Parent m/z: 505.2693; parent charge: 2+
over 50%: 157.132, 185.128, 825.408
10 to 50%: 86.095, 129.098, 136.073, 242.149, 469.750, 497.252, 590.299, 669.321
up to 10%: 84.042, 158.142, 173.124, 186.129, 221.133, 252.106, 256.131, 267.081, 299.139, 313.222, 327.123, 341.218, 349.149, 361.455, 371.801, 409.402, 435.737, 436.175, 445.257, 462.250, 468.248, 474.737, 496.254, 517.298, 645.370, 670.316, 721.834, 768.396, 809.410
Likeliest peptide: AIGVSNFSSK (0.99)
Chemical formula: C44H72N12O15
Share of listed intensity explained: 66%
Stretches of unproven order: S5-N6, F7-K10
Labelled peaks: 86.095 = imm L/I; 157.132 = a2; 185.128 = b2; 242.149 = b3; 313.222 = a4; 341.218 = b4; 349.149 = SNF internal; 468.248 = y4; 469.750 = y9(2+); 669.321 = y6; 768.396 = y7; 825.408 = y8

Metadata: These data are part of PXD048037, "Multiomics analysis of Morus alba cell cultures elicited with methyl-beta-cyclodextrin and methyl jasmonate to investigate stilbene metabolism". Sample species: Morus alba. Sample conditions: material: suspension culture cells; extract: total protein, phenol extraction, tryptic digest. Proteolysis: trypsin. MS/MS on 6550 iFunnel Q-TOF LC/MS, fragmentation by CID.